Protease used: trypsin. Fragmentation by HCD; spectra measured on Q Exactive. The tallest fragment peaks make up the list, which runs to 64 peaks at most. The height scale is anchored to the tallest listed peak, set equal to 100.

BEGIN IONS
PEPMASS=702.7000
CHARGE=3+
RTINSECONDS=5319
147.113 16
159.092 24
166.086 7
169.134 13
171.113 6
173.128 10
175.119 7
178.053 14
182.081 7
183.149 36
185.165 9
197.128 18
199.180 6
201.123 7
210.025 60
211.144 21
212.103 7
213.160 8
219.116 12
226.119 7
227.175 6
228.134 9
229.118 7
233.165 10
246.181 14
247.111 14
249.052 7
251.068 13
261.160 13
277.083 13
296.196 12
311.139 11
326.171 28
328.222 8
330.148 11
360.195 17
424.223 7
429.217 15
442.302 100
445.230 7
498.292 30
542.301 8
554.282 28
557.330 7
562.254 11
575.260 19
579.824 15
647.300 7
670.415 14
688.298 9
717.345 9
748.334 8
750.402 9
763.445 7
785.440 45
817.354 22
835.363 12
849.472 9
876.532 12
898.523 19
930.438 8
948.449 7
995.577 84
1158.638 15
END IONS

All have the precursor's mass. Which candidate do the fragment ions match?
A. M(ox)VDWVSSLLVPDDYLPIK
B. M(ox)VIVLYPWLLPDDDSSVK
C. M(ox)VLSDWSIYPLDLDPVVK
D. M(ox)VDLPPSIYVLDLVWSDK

The peptide is M(ox)VLSDWSIYPLDLDPVVK (C).

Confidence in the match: confident, 99%
Annotation: 147.113 y1, 159.092 imm(W), 169.134 internal-PV-CO, 173.128 y3^2, 183.149 internal-PL-CO, 185.165 internal-VL-CO, 197.128 internal-PV, 201.123 internal-LS, 211.144 internal-PL, 213.160 internal-VL, 219.116 a2, 229.118 internal-LD, 246.181 y2, 247.111 b2, 296.196 b3-CH4SO, 326.171 internal-PLD, 328.222 y3-NH3, 360.195 b3, 429.217 b4-H2O, 442.302 y4, 498.292 y9^2, 554.282 internal-PLDLD, 557.330 y5, 562.254 b5, 579.824 y10^2, 670.415 y6, 748.334 b6, 785.440 y7, 817.354 b7-H2O, 835.363 b7, 898.523 y8, 930.438 b8-H2O, 948.449 b8, 995.577 y9, 1158.638 y10